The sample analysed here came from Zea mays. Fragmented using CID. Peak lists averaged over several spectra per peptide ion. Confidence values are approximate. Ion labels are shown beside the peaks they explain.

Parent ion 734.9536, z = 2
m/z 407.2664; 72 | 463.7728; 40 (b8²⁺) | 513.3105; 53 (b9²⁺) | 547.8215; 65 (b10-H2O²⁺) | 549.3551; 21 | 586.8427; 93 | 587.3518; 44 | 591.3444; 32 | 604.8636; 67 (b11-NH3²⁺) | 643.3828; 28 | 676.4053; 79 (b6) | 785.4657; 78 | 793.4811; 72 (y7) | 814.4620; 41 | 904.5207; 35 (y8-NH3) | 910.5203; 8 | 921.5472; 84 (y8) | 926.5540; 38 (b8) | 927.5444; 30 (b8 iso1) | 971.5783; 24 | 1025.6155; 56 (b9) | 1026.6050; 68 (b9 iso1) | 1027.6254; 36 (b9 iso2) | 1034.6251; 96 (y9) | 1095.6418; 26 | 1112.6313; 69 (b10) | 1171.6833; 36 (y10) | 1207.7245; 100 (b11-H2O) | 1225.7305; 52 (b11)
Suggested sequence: LAIHLQHLVSLPK - high
Molecular formula: C69H117N19O16
Monoisotopic mass: 1467.8926 Da
Backbone bonds with an ion: 8 of 12
Order not shown by the fragments: L1-I3, H7-L8, P12-K13